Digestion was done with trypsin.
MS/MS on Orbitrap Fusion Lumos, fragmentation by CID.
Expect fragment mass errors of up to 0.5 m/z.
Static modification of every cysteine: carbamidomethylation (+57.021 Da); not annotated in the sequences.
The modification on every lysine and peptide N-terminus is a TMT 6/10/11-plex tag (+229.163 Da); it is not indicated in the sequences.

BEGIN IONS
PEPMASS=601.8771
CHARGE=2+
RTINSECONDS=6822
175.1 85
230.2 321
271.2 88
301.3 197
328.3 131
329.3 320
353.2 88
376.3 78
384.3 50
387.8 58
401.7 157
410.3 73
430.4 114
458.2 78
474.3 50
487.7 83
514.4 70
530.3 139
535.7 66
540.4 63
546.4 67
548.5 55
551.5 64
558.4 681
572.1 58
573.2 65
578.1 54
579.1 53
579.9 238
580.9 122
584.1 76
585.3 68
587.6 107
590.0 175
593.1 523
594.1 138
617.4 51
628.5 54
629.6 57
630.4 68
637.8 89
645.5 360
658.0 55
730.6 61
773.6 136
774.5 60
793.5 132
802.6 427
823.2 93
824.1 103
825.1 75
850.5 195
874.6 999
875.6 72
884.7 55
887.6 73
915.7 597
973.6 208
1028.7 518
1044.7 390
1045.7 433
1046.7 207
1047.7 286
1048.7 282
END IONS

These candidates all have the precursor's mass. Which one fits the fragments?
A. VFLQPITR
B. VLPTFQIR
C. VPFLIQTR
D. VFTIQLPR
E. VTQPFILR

E

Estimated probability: 0.99
Ions assigned: y1 175.1; y2-17 271.2; a1 301.3; b1 329.3; y3-17 384.3; b2 430.4; a3 530.3; b3-18 540.4; y4 548.5; b3 558.4; parent-18^2+ 593.1; y5-17 628.5; y5 645.5; y6 773.6; y6 isotope 774.5; b5 802.6; y7 874.6; y7 isotope 875.6; a6 887.6; b6 915.7; b7 1028.7